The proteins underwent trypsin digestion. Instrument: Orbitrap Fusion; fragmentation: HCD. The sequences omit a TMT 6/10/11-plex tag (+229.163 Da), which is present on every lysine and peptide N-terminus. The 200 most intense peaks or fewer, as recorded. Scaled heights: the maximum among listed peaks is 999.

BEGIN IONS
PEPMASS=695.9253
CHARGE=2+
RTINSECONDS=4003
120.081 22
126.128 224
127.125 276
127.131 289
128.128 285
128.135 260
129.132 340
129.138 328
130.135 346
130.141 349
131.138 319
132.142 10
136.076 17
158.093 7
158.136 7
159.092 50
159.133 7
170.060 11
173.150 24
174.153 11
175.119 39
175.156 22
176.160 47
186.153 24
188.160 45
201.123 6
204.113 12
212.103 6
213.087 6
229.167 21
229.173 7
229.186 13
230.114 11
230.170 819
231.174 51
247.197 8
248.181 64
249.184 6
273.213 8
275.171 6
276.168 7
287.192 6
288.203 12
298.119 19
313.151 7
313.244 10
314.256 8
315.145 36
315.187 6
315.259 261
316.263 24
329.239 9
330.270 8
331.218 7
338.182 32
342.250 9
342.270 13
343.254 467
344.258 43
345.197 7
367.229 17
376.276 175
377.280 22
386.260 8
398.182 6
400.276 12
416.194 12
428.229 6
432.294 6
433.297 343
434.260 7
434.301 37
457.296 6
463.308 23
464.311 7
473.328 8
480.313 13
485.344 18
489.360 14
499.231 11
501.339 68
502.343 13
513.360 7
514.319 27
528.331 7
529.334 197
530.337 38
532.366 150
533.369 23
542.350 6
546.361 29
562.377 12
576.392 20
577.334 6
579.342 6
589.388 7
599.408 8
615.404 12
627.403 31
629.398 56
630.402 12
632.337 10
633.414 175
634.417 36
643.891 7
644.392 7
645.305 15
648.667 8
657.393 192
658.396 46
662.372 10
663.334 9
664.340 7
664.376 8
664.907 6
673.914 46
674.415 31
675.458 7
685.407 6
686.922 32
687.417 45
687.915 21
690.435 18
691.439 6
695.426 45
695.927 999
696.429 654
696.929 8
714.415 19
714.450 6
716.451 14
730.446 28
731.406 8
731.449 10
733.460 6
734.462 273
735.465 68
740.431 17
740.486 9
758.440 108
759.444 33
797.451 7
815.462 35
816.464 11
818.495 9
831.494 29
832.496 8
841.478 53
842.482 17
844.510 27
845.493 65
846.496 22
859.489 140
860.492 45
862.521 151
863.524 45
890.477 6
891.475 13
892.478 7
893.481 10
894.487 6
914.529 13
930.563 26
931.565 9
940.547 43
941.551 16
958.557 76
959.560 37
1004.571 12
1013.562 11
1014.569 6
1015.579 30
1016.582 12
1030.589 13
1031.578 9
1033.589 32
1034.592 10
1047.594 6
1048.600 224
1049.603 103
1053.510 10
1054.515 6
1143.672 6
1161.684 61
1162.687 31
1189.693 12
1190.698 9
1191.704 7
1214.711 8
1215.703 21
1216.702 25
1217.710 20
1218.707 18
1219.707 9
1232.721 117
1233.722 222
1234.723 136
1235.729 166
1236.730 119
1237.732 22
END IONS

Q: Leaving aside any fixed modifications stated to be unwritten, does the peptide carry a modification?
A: No, none.

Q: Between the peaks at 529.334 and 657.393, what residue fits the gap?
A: The gap equals 128.059 and corresponds to glutamine (Q), which has a residue mass of 128.059.

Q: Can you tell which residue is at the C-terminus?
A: K, lysine.

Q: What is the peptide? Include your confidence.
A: LWQTTVGK (99%)

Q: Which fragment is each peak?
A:
* 695.927 = precursor++
* 230.170 = intact tag
* 696.429 = precursor++ M+1
* 343.254 = b1
* 130.141 = reporter ion
* 130.135 = reporter ion
* 433.297 = y2
* 129.132 = reporter ion
* 129.138 = reporter ion
* 131.138 = reporter ion
* 127.131 = reporter ion
* 128.128 = reporter ion
* 127.125 = reporter ion
* 734.462 = y5
* 315.259 = a1
* 128.135 = reporter ion
* 1048.600 = y7
* 126.128 = reporter ion
* 529.334 = b2
* 657.393 = b3
* 376.276 = y1
* 633.414 = y4
* 862.521 = y6
* 532.366 = y3
* 859.489 = b5
* 758.440 = b4
* 1049.603 = y7 M+1
* 958.557 = b6
* 501.339 = a2
* 735.465 = y5 M+1
* 845.493 = y6-NH3
* 629.398 = a3
* 841.478 = b5-H2O
* 231.174 = intact tag M+1
* 159.092 = W immonium
* 658.396 = b3 M+1
* 687.417 = precursor-NH3++
* 863.524 = y6 M+1
* 860.492 = b5 M+1
* 344.258 = b1 M+1
* 940.547 = b6-H2O
* 530.337 = b2 M+1
* 434.301 = y2 M+1
* 959.560 = b6 M+1
* 634.417 = y4 M+1
* 315.145 = WQ internal
* 759.444 = b4 M+1
* 686.922 = precursor-H2O++
* 1015.579 = b7
* 831.494 = a5
* 730.446 = a4
* 844.510 = y6-H2O
* 930.563 = a6
* 316.263 = a1 M+1
* 533.369 = y3 M+1
* 377.280 = y1 M+1
* 846.496 = y6-NH3 M+1
* 687.915 = precursor-NH3++ M+1
* 842.482 = b5-H2O M+1
* 740.431 = b4-H2O
* 941.551 = b6-H2O M+1
* 716.451 = y5-H2O
* 502.343 = a2 M+1
* 1030.589 = y7-H2O
* 630.402 = a3 M+1
* 416.194 = WQT internal
* 1016.582 = b7 M+1
* 615.404 = y4-H2O
* 230.114 = QT internal
* 731.449 = a4 M+1
* 132.142 = reporter ion M+1
* 931.565 = a6 M+1
* 1031.578 = y7-NH3
* 696.929 = precursor++ M+2
* 832.496 = a5 M+1
* 201.123 = TV internal
* 398.182 = WQT-H2O internal
* 212.103 = QT-H2O internal

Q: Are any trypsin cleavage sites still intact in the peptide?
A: Missed sites: 0.

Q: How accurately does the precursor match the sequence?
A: Theory gives m/z 695.9266; the error is then -1.8 ppm.

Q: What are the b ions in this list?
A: b1, b2, b3, b4, b5, b6 and b7.